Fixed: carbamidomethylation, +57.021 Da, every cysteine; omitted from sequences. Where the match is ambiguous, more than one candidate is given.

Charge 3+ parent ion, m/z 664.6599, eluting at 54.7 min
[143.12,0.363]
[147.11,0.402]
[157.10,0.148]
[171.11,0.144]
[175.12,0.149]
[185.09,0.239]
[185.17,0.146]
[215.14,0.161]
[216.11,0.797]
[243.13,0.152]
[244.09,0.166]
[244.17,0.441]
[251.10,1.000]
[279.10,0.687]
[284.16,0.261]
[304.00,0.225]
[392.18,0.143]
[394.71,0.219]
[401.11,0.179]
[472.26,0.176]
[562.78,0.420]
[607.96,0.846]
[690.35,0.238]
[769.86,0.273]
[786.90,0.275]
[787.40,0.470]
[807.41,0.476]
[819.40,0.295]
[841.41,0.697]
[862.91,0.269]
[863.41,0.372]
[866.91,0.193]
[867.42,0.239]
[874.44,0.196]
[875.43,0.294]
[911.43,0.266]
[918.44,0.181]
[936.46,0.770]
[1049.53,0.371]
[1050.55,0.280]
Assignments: 147.11 is y1; 244.17 is y2; 472.26 is y4; 769.86 is y13^2; 819.40 is y14^2; 862.91 is y15^2; 911.43 is y16^2; 607.96 is y16^3; 171.11 is b2; 143.12 is a2; 863.41 is y15^2 13C
ID: GIPSVEDAENWHGKPMPK (confidence 90%)
Calculated monoisotopic mass: 1990.9571 Da; Precursor error: +0.4 ppm; Matched intensity: 28%; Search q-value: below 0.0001; Protein: Transketolase-like protein 1 (TKTL1, Q2NL26); Protein positions: 221-238; Observed mass: 1990.958 Da

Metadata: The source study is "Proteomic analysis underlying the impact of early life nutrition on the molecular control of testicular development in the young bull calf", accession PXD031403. The sample was obtained from Bos taurus. Conditions of this sample: material: testes parenchyma. Proteins were cut into peptides with trypsin. Run on Q Exactive, fragmented with HCD.